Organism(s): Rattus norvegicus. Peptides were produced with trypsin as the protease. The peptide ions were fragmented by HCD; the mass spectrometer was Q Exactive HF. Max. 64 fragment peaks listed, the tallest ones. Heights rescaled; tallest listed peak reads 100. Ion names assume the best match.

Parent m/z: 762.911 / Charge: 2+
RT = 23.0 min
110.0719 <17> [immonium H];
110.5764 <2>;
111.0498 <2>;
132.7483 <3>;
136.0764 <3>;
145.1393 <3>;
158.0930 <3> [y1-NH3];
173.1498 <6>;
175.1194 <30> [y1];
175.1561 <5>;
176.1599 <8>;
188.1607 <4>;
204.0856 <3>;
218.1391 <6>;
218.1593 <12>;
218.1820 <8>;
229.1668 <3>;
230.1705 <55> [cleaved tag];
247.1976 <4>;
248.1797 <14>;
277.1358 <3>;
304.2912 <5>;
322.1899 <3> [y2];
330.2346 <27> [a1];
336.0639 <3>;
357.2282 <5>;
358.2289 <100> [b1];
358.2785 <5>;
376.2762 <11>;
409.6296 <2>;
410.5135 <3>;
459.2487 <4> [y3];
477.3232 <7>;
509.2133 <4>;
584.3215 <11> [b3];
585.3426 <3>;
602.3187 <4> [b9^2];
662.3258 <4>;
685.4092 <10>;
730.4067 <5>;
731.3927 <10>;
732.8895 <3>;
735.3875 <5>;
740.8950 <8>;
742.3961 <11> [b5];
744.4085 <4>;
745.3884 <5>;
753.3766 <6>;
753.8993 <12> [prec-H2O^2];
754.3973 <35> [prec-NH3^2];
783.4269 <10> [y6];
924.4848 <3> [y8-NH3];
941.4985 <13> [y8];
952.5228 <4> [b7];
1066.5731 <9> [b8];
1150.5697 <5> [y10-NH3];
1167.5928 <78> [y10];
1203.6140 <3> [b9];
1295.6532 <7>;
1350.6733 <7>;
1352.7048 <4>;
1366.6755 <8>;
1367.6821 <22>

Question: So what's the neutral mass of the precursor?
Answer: Multiplying (m/z − 1.00728) by 2 gives a neutral mass of 1523.807 Da.

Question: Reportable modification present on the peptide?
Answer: Yes. Modification(s): a TMT 6/10/11-plex tag on the N-terminus.

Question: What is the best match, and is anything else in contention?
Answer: [TMT6plex]-QPEGTPLNHFR
Assignment confidence: 99%
Close rivals: none in contention

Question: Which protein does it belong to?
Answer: Enhancer of mRNA-decapping protein 4 (Edc4, Q3ZAV8), residues 223 to 233.

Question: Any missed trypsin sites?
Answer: Zero.

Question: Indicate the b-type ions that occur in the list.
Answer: b1, b3, b5, b7, b8 and b9.

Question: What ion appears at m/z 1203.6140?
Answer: Peak m/z 1203.6140 -> b9: the first 9 residues (QPEGTPLNH), charge 1+.